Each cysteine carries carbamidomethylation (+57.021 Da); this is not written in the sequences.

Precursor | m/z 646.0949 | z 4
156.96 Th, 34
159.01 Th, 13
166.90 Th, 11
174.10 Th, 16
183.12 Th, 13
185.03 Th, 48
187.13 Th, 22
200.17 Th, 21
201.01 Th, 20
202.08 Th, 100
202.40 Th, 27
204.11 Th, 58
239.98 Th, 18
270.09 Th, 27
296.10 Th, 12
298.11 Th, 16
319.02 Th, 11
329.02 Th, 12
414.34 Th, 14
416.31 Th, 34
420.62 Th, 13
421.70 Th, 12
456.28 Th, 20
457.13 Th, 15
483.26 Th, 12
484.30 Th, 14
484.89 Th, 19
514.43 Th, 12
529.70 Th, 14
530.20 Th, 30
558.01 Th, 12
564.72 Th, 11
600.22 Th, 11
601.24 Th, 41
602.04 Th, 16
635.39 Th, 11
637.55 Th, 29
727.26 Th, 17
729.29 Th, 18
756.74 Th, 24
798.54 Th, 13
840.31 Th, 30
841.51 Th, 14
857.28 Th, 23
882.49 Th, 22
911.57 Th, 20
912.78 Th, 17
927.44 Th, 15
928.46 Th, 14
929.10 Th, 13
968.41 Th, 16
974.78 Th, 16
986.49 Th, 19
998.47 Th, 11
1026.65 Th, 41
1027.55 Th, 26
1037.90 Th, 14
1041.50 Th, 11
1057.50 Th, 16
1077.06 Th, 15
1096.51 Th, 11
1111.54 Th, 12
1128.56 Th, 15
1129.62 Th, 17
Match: SNIDALLSRLEQIAAEQKANPDGK (99%)
PTMs: none | Formula: C109H185N33O39 | Theoretical neutral mass: 2580.3507 Da | Matched intensity: 46% | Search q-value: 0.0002 | Taxon: Homo sapiens | Precursor neutral mass: 2580.350 Da
Matched peaks: 174.10 is a2, 185.03 is b2-NH3, 187.13 is y2-NH3, 202.08 is b2, 204.11 is y2, 298.11 is b3-NH3, 319.02 is y3, 416.31 is y4, 530.20 is y5, 564.72 is y11²⁺, 601.24 is y6, 727.26 is b13²⁺ or b7, 729.29 is y7, 798.54 is b15²⁺, 857.28 is y8, 968.41 is y9-H2O, 986.49 is y9, 1026.65 is b19²⁺, 1057.50 is y10, 1077.06 is y20²⁺, 1111.54 is y11-NH3, 1128.56 is y11

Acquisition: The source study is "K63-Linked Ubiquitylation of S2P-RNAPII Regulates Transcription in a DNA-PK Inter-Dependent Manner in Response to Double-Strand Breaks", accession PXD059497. Taxonomy: Homo sapiens. Protein cleavage by trypsin. Spectra from Orbitrap Fusion Lumos, fragmentation method HCD. Fragments were measured at unit resolution, so match them within 0.5 m/z.